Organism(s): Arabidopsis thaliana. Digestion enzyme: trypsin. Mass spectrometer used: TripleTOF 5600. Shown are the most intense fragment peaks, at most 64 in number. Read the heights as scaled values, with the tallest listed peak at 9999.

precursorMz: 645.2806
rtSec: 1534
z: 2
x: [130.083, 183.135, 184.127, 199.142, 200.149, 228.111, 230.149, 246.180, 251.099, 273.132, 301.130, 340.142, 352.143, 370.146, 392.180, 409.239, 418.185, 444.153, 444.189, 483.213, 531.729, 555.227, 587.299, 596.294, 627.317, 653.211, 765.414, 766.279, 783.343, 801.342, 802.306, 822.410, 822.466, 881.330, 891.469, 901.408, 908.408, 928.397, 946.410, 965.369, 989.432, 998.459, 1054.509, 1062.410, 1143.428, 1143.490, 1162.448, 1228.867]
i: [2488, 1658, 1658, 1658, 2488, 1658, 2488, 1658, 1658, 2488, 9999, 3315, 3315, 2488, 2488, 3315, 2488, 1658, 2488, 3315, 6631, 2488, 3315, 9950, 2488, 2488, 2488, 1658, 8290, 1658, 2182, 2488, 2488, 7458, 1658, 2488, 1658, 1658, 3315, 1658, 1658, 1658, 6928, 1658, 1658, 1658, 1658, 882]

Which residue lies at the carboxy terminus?
K (lysine).

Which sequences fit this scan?
HYS[Phospho]GQLDYVK
ID confidence: 99%

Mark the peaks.
246.180 -> y2 | 273.132 -> a2 | 301.130 -> b2 | 370.146 -> b3-H3PO4 | 392.180 -> b7-H3PO4++ | 409.239 -> y3 | 555.227 -> b5-H3PO4 | 596.294 -> parent-H3PO4++ | 653.211 -> b5 | 765.414 -> y6 | 766.279 -> b6 | 783.343 -> b7-H3PO4 | 881.330 -> b7 | 891.469 -> y8-H3PO4 | 946.410 -> b8-H3PO4 | 989.432 -> y8 | 1054.509 -> y9-H3PO4

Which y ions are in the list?
y2, y3, y6 and y8.

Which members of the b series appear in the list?
b2, b5, b6 and b7.

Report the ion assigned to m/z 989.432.
m/z: 989.432 | Ion: y8 | Description: the last 8 residues (SGQLDYVK), charge 1+

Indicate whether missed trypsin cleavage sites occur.
Missed sites: 0.